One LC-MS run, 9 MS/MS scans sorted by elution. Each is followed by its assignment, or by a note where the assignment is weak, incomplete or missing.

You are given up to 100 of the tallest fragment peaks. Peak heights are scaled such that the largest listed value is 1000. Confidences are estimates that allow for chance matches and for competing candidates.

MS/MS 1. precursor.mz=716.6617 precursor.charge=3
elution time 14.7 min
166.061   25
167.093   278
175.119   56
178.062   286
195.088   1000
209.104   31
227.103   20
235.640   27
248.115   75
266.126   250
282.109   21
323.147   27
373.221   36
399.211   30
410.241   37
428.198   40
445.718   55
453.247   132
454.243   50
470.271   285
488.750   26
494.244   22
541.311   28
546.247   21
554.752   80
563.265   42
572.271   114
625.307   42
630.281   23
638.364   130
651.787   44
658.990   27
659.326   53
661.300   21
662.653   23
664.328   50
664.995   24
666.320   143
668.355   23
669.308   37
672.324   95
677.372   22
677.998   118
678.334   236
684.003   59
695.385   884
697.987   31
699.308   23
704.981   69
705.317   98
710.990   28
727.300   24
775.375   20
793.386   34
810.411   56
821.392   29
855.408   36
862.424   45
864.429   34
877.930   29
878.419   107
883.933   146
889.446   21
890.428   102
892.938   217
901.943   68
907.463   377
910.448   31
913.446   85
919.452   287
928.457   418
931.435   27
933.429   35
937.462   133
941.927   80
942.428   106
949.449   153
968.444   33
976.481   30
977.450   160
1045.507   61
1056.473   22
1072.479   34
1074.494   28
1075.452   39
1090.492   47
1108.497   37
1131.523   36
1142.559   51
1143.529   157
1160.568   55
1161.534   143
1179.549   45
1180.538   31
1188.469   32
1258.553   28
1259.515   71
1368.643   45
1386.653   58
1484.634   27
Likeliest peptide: GHAGGQRPEPSS[Phospho]PDGPAPPTR [98%]
Ion assignments: y1 at 175.119, y3 at 373.221, y4 at 470.271, y4(2+) at 235.640, y5 at 541.311, y6 at 638.364, y7 at 695.385, y8 at 810.411, y9 at 907.463, y9(2+) at 454.243, y12 at 1258.553, y14 at 1484.634, y18(2+) at 941.927, y19(2+) at 977.450, b2 at 195.088, b3 at 266.126, b4 at 323.147, b7 at 664.328, b9 at 890.428, b9(2+) at 445.718, b10(2+) at 494.244, b14(2+) at 727.300, y4-NH3 at 453.247, y7-H2O at 677.372, y8-NH3 at 793.386, y9-H2O at 889.446, y10-H3PO4 at 976.481, y10-H3PO4(2+) at 488.750, y12-H3PO4 at 1160.568, y14-H3PO4 at 1386.653, y17-H3PO4(2+) at 864.429, y18-H3PO4(2+) at 892.938, y19-H3PO4(2+) at 928.457, y19-H2O(2+) at 968.444, b3-H2O at 248.115, b12-H3PO4 at 1143.529, b12-H3PO4(2+) at 572.271, a2 at 167.093, a9 at 862.424, parent-H3PO4(3+) at 684.003, parent-NH3(3+) at 710.990, parent(2+) at 1074.494, internal-HA at 209.104, internal-PE at 227.103, internal-GGQR at 399.211, y18(2+) 13C at 942.428

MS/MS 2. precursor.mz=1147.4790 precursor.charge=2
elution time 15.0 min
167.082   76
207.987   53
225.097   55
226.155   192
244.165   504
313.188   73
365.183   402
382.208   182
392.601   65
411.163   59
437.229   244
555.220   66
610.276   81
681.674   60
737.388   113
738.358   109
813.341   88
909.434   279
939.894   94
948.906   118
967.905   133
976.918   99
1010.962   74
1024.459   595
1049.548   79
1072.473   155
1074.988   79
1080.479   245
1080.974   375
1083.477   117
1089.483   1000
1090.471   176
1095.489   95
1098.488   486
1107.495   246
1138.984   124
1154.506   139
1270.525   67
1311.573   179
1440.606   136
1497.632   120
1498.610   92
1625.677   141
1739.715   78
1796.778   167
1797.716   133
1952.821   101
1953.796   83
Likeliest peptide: WLHSGRGDDASEEGQNGSS[Phospho]PK [98%]
Ion assignments: y2 at 244.165, y3 at 411.163, y5 at 555.220, b3 at 437.229, b6 at 737.388, b8 at 909.434, b9 at 1024.459, b10 at 1095.489, b12 at 1311.573, b13 at 1440.606, b14 at 1497.632, b15 at 1625.677, b15(2+) at 813.341, b16 at 1739.715, b17 at 1796.778, y2-H2O at 226.155, y3-H3PO4 at 313.188, y19-H3PO4(2+) at 948.906, b19-H3PO4 at 1952.821, b19-H3PO4(2+) at 976.918, parent-H3PO4(2+) at 1098.488, parent-NH3(2+) at 1138.984, internal-HS at 225.097

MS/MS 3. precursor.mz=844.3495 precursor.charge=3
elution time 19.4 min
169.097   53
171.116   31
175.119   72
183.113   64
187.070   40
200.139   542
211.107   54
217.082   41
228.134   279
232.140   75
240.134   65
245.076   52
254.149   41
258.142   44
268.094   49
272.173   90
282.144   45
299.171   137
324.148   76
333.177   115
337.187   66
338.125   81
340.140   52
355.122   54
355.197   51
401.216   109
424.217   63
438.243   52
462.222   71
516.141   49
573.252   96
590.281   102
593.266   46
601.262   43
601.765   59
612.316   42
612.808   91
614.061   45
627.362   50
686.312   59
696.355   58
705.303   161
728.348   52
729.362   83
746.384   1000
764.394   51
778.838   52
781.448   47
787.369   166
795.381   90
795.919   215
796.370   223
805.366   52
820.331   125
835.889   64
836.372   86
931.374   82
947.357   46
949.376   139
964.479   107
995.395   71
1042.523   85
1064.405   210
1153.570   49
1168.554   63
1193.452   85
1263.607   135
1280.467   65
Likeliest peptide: NLAKPGVTS[Phospho]TSDSEDEDDQEGEK [35%] or NLAKPGVTSTS[Phospho]DSEDEDDQEGEK [30%] or NLAKPGVTST[Phospho]SDSEDEDDQEGEK [20%] or NLAKPGVT[Phospho]STSDSEDEDDQEGEK [5%]
Ion assignments, taking the likeliest candidate: y3 at 333.177, y4 at 462.222, y5 at 590.281, y6 at 705.303, y7 at 820.331, y8 at 949.376, y9 at 1064.405, y10 at 1193.452, y11 at 1280.467, b2 at 228.134, b3 at 299.171, b8 at 781.448, y2-H2O at 258.142, y5-NH3 at 573.252, y8-H2O at 931.374, b2-NH3 at 211.107, b3-NH3 at 282.144, b5-NH3(2+) at 254.149, b12-H3PO4 at 1153.570, a2 at 200.139, internal-PGVT at 355.197

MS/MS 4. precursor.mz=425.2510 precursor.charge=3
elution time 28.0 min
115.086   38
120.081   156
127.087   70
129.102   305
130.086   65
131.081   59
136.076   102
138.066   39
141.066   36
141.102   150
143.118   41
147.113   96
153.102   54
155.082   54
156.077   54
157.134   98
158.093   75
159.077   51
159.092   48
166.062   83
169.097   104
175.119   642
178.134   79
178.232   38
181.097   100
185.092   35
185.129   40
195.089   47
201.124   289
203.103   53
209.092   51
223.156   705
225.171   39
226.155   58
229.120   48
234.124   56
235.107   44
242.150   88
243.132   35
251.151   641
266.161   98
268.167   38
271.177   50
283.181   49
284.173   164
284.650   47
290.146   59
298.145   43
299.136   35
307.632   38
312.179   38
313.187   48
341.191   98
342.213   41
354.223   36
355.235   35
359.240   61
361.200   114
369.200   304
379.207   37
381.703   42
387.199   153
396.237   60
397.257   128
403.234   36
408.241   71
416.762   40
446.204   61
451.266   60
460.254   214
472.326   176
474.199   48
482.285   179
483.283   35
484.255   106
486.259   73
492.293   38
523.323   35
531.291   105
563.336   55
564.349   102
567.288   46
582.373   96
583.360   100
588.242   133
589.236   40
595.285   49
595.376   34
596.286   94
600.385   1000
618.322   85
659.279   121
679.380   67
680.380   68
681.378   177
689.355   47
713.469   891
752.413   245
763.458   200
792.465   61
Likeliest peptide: DLGPKPALIGHR [99%]
Ion assignments: y1 at 175.119, y2 at 312.179, y3 at 369.200, y4 at 482.285, y5 at 595.376, y7 at 763.458, y10(2+) at 523.323, b2 at 229.120, b7 at 679.380, b8 at 792.465, y1-NH3 at 158.093, a2 at 201.124

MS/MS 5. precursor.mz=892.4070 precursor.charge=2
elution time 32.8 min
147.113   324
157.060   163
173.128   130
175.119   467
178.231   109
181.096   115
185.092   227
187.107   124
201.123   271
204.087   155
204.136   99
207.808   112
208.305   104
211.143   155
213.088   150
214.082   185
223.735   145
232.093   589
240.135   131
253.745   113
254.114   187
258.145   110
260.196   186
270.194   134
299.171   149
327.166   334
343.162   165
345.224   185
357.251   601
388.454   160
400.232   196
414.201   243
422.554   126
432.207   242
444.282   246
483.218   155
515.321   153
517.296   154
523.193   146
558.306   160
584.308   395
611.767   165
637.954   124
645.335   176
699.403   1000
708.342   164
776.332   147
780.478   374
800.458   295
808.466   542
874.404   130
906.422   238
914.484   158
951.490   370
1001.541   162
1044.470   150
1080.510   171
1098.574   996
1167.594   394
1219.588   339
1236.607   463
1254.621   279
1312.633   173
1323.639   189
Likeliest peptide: SGSLSSS[Phospho]PSNTPSASPLK [95%]
Ion assignments: y1 at 147.113, y2 at 260.196, y3 at 357.251, y4 at 444.282, y5 at 515.321, y7 at 699.403, y8 at 800.458, y9 at 914.484, y10 at 1001.541, y11 at 1098.574, b3 at 232.093, b5 at 432.207, y12-H3PO4 at 1167.594, y12-H3PO4(2+) at 584.308, y13-H3PO4 at 1254.621, b3-H2O at 214.082, b4-H2O at 327.166, b5-H2O at 414.201, internal-SL-CO at 173.128, internal-PS at 185.092, internal-SL at 201.123, internal-PL at 211.143, internal-GSL-H2O at 240.135, internal-GSL at 258.145, internal-PSAS at 343.162

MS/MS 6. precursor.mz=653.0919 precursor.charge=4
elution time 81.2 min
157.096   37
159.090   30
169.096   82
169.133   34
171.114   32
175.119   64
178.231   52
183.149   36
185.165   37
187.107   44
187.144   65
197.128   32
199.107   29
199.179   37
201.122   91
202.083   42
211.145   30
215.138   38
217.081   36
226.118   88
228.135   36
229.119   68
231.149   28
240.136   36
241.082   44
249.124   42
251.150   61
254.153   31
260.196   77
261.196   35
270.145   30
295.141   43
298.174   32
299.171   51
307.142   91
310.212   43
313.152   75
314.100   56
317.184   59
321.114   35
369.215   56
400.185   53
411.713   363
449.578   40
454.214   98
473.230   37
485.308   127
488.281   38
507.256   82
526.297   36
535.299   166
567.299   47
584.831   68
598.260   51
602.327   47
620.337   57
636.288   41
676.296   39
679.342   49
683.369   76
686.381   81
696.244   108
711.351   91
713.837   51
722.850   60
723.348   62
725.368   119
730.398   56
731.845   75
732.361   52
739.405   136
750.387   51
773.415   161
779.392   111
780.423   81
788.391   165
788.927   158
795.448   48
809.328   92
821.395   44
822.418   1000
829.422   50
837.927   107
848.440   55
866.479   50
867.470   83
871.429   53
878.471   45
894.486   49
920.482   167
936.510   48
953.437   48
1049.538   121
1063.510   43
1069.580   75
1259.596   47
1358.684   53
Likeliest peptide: STKPSLS[Phospho]PGKPQSSLVIPASLFC[Carbamidomethyl]K [75%] or STKPS[Phospho]LSPGKPQSSLVIPASLFC[Carbamidomethyl]K [15%] or S[Phospho]TKPSLSPGKPQSSLVIPASLFC[Carbamidomethyl]K [5%]
Ion assignments, taking the likeliest candidate: y2 at 307.142, y3 at 454.214, y4 at 567.299, y6 at 725.368, y7 at 822.418, y7(2+) at 411.713, y16(2+) at 866.479, b3 at 317.184, b10 at 1063.510, b14(2+) at 731.845, b15(2+) at 788.391, b16(2+) at 837.927, b17(2+) at 894.486, b3-H2O at 299.171, b4-NH3(2+) at 199.107, b7-H3PO4 at 683.369, b8-H3PO4 at 780.423, b13-H2O(2+) at 679.342, b14-H2O(2+) at 722.850, b14-NH3(2+) at 723.348, b15-H3PO4(2+) at 739.405, b15-H2O(2+) at 779.392, b16-H3PO4(2+) at 788.927, b16-NH3(2+) at 829.422, b21-H2O(2+) at 1069.580, internal-PA at 169.096, internal-IP-CO at 183.149, internal-SL at 201.122, internal-IP at 211.145, internal-PQ at 226.118, internal-PQS-H2O at 295.141, internal-PSL at 298.174, internal-VIP at 310.212, internal-PQS at 313.152, internal-IPAS at 369.215, internal-PQSS at 400.185

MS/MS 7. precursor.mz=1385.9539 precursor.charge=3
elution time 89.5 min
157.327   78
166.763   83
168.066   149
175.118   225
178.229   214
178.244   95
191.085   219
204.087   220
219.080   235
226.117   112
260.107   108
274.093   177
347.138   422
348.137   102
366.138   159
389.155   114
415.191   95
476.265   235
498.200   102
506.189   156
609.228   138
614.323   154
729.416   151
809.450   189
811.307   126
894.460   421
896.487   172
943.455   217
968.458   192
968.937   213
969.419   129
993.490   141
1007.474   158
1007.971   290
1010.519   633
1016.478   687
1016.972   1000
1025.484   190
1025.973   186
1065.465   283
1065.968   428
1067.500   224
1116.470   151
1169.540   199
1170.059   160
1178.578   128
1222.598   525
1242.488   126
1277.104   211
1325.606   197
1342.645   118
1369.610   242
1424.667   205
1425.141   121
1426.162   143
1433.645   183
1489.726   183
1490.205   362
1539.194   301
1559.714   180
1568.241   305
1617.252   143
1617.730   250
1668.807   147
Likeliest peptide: SMQFDDSIGVLQANSQGFTPPGMDRSS[Phospho]PDNSPVHGMLR [75%] or SMQFDDSIGVLQANSQGFTPPGMDRS[Phospho]SPDNSPVHGMLR [10%] or something unlisted [15%]
Ion assignments, taking the likeliest candidate: y1 at 175.118, y4 at 476.265, y7 at 809.450, y8 at 896.487, y9 at 1010.519, y11 at 1222.598, y19(2+) at 1065.465, y24(2+) at 1325.606, b2 at 219.080, b3 at 347.138, b5 at 609.228, b7 at 811.307, y9-NH3 at 993.490, y19-H3PO4(2+) at 1016.478, y28-H3PO4(2+) at 1489.726, a2 at 191.085, internal-PPGMD at 498.200, internal-QFDD at 506.189, y19-H3PO4(2+) 13C at 1016.972, y19(2+) 13C at 1065.968

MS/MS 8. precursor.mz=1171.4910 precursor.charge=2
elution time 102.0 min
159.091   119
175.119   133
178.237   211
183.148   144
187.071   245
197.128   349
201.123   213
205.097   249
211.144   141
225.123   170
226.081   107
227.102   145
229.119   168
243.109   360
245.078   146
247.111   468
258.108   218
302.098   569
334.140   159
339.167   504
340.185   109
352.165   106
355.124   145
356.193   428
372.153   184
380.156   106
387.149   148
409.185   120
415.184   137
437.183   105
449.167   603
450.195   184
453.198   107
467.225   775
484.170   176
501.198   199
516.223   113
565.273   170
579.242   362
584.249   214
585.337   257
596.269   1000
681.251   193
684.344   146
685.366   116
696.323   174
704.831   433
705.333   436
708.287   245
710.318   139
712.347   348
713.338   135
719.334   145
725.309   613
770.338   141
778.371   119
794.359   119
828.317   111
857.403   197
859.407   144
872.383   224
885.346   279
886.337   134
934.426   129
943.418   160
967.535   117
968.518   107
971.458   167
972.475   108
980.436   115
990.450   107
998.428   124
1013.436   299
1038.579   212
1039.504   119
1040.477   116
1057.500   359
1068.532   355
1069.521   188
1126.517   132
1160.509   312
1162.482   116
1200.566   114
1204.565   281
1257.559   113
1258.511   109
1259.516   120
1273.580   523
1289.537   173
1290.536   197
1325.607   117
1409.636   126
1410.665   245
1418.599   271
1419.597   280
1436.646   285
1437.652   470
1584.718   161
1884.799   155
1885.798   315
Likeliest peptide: [Gln->pyro-Glu]-QINQEEFKGFS[Phospho]YFGEDLMP [98%]
Ion assignments: y2 at 247.111, b2 at 225.123, b3 at 339.167, b4 at 467.225, b5 at 596.269, b6 at 725.309, b7 at 872.383, b9 at 1057.500, b10 at 1204.565, b4-NH3 at 450.195, b5-NH3 at 579.242, b6-NH3 at 708.287, b9-NH3 at 1040.477, b11-H3PO4 at 1273.580, b12-H3PO4 at 1436.646, b16-H3PO4 at 1884.799, a2 at 197.128, parent-H2O(2+) at 1162.482, internal-GED at 302.098, internal-FGE at 334.140, internal-INQ at 356.193, internal-NQE at 372.153, internal-QEE at 387.149, internal-GEDL at 415.184, internal-FGED at 449.167, internal-NQEE at 501.198, b12-H3PO4 13C at 1437.652, b16-H3PO4 13C at 1885.798

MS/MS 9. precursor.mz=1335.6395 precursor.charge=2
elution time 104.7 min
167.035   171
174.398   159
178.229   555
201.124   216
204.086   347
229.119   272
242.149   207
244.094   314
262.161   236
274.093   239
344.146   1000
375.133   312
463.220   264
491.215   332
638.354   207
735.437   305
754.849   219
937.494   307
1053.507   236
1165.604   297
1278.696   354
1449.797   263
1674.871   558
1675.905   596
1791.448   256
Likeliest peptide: DLDFMQDMPEGLLLDSDTFGALVK [90%]
Ion assignments: y7 at 735.437, y9 at 937.494, y11 at 1165.604, y12 at 1278.696, y16 at 1674.871, b2 at 229.119, b3 at 344.146, b4 at 491.215, a2 at 201.124, a4 at 463.220, internal-GAL at 242.149, internal-QD at 244.094, internal-MQD at 375.133

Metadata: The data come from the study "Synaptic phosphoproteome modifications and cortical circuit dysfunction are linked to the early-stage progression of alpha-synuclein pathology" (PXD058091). Origin (species): Mus musculus. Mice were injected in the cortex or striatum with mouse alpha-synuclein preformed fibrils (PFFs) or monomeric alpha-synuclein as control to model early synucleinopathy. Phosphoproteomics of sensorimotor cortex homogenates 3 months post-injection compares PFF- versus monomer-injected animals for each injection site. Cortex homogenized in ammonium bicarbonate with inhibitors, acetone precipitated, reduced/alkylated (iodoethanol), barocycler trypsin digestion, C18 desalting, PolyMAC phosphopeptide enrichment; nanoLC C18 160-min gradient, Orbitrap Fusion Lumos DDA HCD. Sample conditions: strain: C57; material: sensorimotor cortex homogenate; treatment: alpha-synuclein preformed fibrils; time: 3 months post-injection; extract: phosphopeptide enrichment (PolyMAC). The sample was digested using trypsin. Note that the data were acquired on Orbitrap Fusion Lumos with HCD fragmentation.